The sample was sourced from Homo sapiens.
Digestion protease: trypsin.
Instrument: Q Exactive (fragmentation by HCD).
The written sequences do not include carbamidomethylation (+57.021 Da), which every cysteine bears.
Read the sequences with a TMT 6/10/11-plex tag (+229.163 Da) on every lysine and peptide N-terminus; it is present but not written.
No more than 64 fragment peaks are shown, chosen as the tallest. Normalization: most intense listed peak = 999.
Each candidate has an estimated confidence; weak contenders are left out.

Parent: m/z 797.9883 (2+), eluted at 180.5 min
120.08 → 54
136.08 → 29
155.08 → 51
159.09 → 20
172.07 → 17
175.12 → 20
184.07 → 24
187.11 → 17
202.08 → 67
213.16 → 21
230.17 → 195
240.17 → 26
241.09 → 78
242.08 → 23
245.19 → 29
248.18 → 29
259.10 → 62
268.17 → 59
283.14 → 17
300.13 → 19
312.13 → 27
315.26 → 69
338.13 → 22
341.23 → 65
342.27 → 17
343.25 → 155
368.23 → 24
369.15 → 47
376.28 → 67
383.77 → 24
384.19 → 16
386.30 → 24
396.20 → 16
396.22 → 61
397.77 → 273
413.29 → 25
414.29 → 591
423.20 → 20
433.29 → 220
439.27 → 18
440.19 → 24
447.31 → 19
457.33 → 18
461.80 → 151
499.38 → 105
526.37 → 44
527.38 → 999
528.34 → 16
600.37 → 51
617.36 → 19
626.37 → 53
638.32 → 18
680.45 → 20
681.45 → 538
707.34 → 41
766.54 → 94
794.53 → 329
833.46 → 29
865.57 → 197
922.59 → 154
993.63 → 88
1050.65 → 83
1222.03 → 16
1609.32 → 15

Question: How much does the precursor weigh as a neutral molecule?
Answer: 1593.962 Da, found by subtracting 1.00728 from the m/z and multiplying the difference by 2.

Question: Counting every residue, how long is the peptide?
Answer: Its length is 15 residues.

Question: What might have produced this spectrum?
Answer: {"IAIPGLAGAGNSVLL": 0.99}

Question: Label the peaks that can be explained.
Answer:
- internal PG, 155.08
- internal GN, 172.07
- internal NS-H2O, 184.07
- internal SV, 187.11
- internal NS, 202.08
- internal VL, 213.16
- whole tag, 230.17
- internal GNS-H2O, 241.09
- y2, 245.19
- internal GNS, 259.10
- internal IPG, 268.17
- internal GAGN, 300.13
- a1, 315.26
- b1, 343.25
- a2, 386.30
- internal PGLAG, 396.22
- b2, 414.29
- a3, 499.38
- b3, 527.38
- b5, 681.45
- a6, 766.54
- b6, 794.53
- b7, 865.57
- b8, 922.59
- b9, 993.63
- b10, 1050.65